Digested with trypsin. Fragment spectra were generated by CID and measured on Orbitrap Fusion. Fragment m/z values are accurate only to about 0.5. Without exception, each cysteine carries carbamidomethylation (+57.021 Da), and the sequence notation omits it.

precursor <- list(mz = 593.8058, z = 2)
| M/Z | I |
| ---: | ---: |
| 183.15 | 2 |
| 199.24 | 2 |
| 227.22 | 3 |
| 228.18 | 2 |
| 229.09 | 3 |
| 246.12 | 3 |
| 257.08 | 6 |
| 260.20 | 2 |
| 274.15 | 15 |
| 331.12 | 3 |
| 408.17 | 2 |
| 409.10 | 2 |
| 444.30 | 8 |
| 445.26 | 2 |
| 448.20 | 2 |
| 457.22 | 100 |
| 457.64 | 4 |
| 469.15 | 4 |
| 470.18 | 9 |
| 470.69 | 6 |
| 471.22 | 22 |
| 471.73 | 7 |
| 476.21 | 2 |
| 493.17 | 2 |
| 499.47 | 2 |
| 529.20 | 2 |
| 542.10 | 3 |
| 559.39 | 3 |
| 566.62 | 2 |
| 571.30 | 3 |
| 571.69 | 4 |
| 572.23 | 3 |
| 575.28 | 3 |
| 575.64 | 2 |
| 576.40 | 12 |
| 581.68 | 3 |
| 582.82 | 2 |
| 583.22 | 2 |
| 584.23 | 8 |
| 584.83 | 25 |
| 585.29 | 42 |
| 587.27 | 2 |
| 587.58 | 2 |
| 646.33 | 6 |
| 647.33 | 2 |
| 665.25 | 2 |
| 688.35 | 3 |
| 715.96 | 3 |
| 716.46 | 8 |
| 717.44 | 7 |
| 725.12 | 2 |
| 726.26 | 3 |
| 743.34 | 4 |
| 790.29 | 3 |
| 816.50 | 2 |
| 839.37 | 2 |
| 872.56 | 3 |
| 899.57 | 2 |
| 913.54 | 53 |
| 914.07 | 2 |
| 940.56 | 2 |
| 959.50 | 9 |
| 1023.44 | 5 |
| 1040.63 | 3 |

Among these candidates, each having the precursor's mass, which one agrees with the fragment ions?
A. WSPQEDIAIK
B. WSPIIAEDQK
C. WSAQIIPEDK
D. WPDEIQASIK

Pick A, WSPQEDIAIK. Number of matched b and y ions: 13 for A, 6 for B, 4 for C and 3 for D.

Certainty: 99%
What each peak is: y2 260.20; y3 331.12; y4 444.30; y5 559.39; y6 688.35; y7 816.50; y8 913.54; y8^2+ 457.22; b2 274.15; b6 743.34; b9 1040.63; b6-17 726.26; b7-17 839.37; b9-17 1023.44; a2 246.12; a4 471.22; p-18^2+ 585.29; y4 isotope 445.26